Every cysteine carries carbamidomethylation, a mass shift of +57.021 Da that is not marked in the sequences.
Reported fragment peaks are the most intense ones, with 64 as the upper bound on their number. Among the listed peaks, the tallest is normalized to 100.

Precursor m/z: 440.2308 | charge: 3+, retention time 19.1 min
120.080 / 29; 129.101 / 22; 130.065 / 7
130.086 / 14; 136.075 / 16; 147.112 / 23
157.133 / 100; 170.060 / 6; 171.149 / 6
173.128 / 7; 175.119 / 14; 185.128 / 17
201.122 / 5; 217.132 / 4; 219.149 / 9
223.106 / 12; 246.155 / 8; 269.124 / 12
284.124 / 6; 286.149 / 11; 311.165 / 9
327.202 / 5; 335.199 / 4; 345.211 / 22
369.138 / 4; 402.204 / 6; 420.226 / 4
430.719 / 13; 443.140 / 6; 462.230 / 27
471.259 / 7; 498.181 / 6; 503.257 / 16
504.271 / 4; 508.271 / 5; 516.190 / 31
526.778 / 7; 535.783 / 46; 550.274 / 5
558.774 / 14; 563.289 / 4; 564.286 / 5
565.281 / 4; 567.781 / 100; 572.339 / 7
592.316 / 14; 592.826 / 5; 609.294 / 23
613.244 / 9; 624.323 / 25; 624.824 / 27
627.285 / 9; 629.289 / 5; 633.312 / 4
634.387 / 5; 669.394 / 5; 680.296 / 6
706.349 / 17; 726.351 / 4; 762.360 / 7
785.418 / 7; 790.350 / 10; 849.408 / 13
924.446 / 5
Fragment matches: 147.112 (y_1) | 345.211 (y_3) | 508.271 (y_4) | 849.408 (y_7) | 503.257 (y_8 2+) | 567.781 (y_9 2+) | 624.323 (y_10 2+) | 185.128 (b_2) | 129.101 (y_1-H2O) | 130.086 (y_1-NH3) | 327.202 (y_3-H2O) | 785.418 (y_7-CH4SO) | 471.259 (y_8-CH4SO 2+) | 535.783 (y_9-CH4SO 2+) | 558.774 (y_9-H2O 2+) | 157.133 (a_2) | 286.149 (internal ER) | 136.075 (immonium Y) | 624.824 (y_10 2+ 13C)
Match: ALERPPM[Oxidation]YPTK
P(correct): 0.99
Modified residues: oxidation on M7
Chemical formula: C59H95N15O17S
Monoisotopic mass: 1317.6751 Da
Mass error: -3.4 ppm
Matched intensity: 55%
Protein match: Eukaryotic translation initiation factor 5 (C37C3.2, Q22918)
Measured neutral mass: 1317.671 Da
Residues the ladder does not order: P5-M7, P9-T10

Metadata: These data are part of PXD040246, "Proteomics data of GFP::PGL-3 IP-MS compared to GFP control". Organism(s): Caenorhabditis elegans. Sample details: material: embryos; treatment: heat stress (26 °C); extract: GFP-Trap immunoprecipitation. Protein cleavage by trypsin. For these measurements the instrument was Orbitrap Exploris 480 and fragmentation was done by HCD.